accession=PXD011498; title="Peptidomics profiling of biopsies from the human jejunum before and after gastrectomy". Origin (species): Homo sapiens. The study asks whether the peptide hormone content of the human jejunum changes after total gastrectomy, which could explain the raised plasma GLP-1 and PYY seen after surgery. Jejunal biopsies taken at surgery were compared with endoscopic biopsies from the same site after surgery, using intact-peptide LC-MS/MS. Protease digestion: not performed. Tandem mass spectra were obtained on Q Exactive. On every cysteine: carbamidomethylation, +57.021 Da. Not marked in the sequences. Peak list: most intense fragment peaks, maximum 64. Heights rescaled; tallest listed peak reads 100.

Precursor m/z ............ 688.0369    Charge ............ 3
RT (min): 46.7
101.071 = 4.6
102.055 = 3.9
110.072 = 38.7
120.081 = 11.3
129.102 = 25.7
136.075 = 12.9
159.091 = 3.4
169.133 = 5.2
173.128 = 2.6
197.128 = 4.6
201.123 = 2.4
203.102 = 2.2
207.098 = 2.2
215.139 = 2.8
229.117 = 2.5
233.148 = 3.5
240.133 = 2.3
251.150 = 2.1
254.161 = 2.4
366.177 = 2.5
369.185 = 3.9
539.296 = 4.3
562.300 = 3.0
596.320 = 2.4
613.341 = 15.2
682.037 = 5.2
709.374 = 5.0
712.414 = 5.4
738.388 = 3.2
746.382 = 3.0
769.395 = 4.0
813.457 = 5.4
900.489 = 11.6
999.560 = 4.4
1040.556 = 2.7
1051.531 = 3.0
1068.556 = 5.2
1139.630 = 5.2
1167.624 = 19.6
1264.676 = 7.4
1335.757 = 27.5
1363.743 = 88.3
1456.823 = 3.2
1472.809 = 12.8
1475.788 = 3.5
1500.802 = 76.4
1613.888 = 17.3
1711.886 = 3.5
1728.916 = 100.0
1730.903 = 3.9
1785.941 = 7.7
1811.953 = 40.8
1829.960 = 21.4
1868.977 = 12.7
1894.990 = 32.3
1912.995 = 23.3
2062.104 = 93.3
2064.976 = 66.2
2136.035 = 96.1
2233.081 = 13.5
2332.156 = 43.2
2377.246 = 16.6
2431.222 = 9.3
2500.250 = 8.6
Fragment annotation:
imm H	110.072
imm Y	136.075
internal PV-CO	169.133
internal PV	197.128
internal LD-CO	201.123
internal TT	203.102
y2-H2O	215.139
internal LD	229.117
y2	233.148
internal HL	251.150
b2	254.161
internal HLD	366.177
b3	369.185
internal PVHLD	562.300
internal PRYPV	613.341
precursor-H2O 3+	682.037
b6	709.374
internal PRYPVV	712.414
a9	1040.556
b9-NH3	1051.531
b9	1068.556
a10	1139.630
b10	1167.624
b11	1264.676
a12	1335.757
b12	1363.743
a13	1472.809
b13	1500.802
b14	1613.888
b15-NH3	1711.886
b15	1728.916
b16-H2O	1811.953
b16	1829.960
b17-H2O	1912.995
precursor	2062.104
Shortlist: {"PRDSPRYPVVPVHLDTTI": "probable"}
Mods: none; Molecular formula: C93H148N26O27; Bond coverage: 11 of 17; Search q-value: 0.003; Observed mass: 2061.089 Da; Residues the ladder does not order: P1-R2, S4-R6, Y7-V9, T17-I18